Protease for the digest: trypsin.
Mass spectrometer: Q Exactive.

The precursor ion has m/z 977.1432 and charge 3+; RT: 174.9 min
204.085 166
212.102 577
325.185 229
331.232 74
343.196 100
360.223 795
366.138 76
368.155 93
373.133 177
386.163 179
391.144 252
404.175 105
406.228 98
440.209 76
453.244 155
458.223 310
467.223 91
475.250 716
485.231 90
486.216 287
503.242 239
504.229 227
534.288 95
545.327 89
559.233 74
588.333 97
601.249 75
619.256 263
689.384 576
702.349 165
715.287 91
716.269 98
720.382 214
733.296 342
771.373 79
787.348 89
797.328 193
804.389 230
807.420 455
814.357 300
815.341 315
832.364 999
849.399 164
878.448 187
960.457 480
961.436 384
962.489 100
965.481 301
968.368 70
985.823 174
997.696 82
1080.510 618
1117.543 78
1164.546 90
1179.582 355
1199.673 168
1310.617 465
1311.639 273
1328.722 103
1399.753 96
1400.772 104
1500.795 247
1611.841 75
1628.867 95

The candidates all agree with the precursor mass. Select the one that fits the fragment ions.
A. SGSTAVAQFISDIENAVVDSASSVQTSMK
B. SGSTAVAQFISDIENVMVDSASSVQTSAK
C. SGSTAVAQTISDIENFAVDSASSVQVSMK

B, peptide SGSTAVAQFISDIENVMVDSASSVQTSAK.

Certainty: secure
Identified fragments: int(TAVA) at 343.196 | b5-H2O at 386.163 | b5 at 404.175 | y4 at 406.228 | a6 at 475.250 | b6-H2O at 485.231 | b6 at 503.242 | y5 at 534.288 | b8 at 702.349 | y7 at 720.382 | y8 at 807.420 | b9 at 849.399 | y9 at 878.448 | b10 at 962.489 | y10 at 965.481 | y11 at 1080.510 | b12 at 1164.546 | y12 at 1179.582 | y13 at 1310.617